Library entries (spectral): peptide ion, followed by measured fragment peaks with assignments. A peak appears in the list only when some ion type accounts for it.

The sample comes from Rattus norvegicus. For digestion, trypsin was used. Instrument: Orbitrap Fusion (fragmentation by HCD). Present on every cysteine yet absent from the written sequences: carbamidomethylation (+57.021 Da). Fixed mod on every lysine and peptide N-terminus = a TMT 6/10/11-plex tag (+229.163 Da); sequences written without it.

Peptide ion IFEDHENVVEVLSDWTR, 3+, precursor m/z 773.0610
{1317.68, 5} y11
{1203.64, 6} y10
{1114.55, 4} b7
{1104.57, 25} y9
{1005.50, 25} y8
{987.49, 5} y8-H2O
{876.46, 14} y7
{871.45, 8} b5
{843.46, 3} a5
{777.39, 11} y6
{734.39, 100} b4
{721.36, 3} b10^2
{664.31, 9} y5
{656.84, 3} b9^2
{619.37, 15} b3
{607.31, 12} b8^2
{591.37, 3} a3
{577.27, 4} y4
{557.77, 61} b7^2
{549.26, 7} b7-NH3^2
{548.77, 9} b7-H2O^2
{500.75, 47} b6^2
{491.75, 6} b6-H2O^2
{490.32, 9} b2
{462.25, 35} y3
{445.22, 4} y3-NH3
{436.23, 56} b5^2
{427.22, 6} b5-H2O^2
{382.14, 3} int EDH
{381.15, 3} int HEN
{343.25, 11} b1
{328.19, 6} int VVE
{315.26, 6} a1
{276.17, 3} y2
{267.11, 3} int HE
{259.14, 6} y2-NH3
{253.09, 3} int DH
{244.09, 3} int EN
{230.17, 14} intact tag
{229.12, 8} int VE
{226.08, 3} int EN-H2O
{225.10, 3} int DH-CO
{201.12, 5} int LS
{175.12, 15} y1
{159.09, 7} imm W
{158.09, 3} y1-NH3
{120.08, 3} imm F
Conf.: 99%

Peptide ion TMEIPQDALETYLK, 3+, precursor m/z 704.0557
{1115.56, 10} b8
{1044.52, 11} b7
{995.60, 3} y6
{929.50, 3} b6
{882.51, 11} y5
{864.50, 7} y5-H2O
{753.47, 18} y4
{686.38, 4} b4-H2O
{652.42, 18} y3
{591.30, 100} b3
{563.31, 13} a3
{489.36, 57} y2
{462.26, 10} b2
{412.18, 14} int PQDA
{376.28, 88} y1
{344.18, 5} int LET
{341.15, 68} int PQD
{331.22, 7} b1
{326.17, 4} int LET-H2O
{244.09, 8} int QD
{243.13, 4} int EI
{230.17, 54} intact tag
{226.12, 14} int PQ
{215.14, 5} int EI-CO
{136.08, 13} imm Y
Conf.: 99%

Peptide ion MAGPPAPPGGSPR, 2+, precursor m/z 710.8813
{1060.55, 32} y12
{989.51, 30} y11
{932.49, 21} y10
{915.47, 8} y10-NH3
{835.44, 21} y9
{754.41, 32} b6
{738.39, 6} y8
{726.42, 31} a6
{667.35, 40} y7
{650.32, 40} y7-NH3
{586.32, 19} b4
{570.30, 10} y6
{553.27, 9} y6-NH3
{489.27, 59} b3
{473.25, 4} y5
{461.27, 6} a3
{432.25, 38} b2
{416.23, 4} y4
{404.25, 13} a2
{396.19, 26} int PPGGS
{361.21, 57} b1
{334.18, 9} y7^2
{333.22, 41} a1
{323.17, 5} int AGPP
{309.16, 7} int PPGG
{299.13, 7} int PGGS
{272.17, 19} y2
{266.15, 8} int PPA
{255.14, 25} y2-NH3
{252.13, 7} int GPP
{230.17, 100} intact tag
{212.10, 4} int PGG
{195.11, 6} int PP
{175.12, 10} y1
{169.10, 4} int PA
{158.09, 4} y1-NH3
{141.10, 4} int PA-CO
Conf.: 99%

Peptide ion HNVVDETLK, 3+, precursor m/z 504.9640
{933.55, 5} y6
{923.48, 5} b6
{834.48, 27} y5
{816.47, 5} y5-H2O
{794.44, 15} b5
{719.45, 15} y4
{701.44, 8} y4-H2O
{679.41, 9} b4
{590.41, 29} y3
{580.34, 42} b3
{552.35, 20} a3
{512.76, 24} b7^2
{489.36, 67} y2
{481.27, 90} b2
{453.28, 10} a2
{397.72, 14} b5^2
{376.28, 100} y1
{367.23, 65} b1
{339.23, 9} a1
{290.67, 32} b3^2
{245.08, 6} int DE
{241.14, 81} b2^2
{230.17, 65} intact tag
{217.08, 4} int DE-CO
{184.12, 8} b1^2
Conf.: 99%